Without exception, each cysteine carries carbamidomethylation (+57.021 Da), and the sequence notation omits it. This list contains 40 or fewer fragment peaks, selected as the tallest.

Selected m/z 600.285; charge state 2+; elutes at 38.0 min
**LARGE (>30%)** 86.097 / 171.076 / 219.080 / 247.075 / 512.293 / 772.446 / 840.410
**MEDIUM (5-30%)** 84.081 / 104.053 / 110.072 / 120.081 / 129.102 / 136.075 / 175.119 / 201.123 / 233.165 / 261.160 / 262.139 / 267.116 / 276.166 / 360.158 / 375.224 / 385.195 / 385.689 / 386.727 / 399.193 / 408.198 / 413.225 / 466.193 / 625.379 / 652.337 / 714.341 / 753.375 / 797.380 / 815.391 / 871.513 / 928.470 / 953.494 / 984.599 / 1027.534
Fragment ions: y2 = 262.139 | y3 = 375.224 | y5 = 652.337 | y6 = 753.375 | y7 = 840.410 | y8 = 953.494 | b2 = 247.075 | b3 = 360.158 | y1-H2O = 129.102 | a2 = 219.080 | int. IS = 201.123 | int. STNY = 466.193 | Imm-K-NH3 = 84.081 | Imm-L/I = 86.097 | Imm-M = 104.053 | Imm-Y = 136.075
Top candidate: DMISTNYIDK
Conf.: very high
Modifications: none
Formula: C51H82N12O19S
Calculated monoisotopic mass: 1198.5540 Da
Matched intensity: 55%
Stretches of unproven order: D1-M2, N6-Y7, D9-K10

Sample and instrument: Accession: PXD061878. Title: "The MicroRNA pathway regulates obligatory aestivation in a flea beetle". The sample under study is from Psylliodes chrysocephalus. Experimental condition: material: whole body, adult females (pool of 4). The digestion used trypsin. Instrument and fragmentation method: Q Exactive, HCD.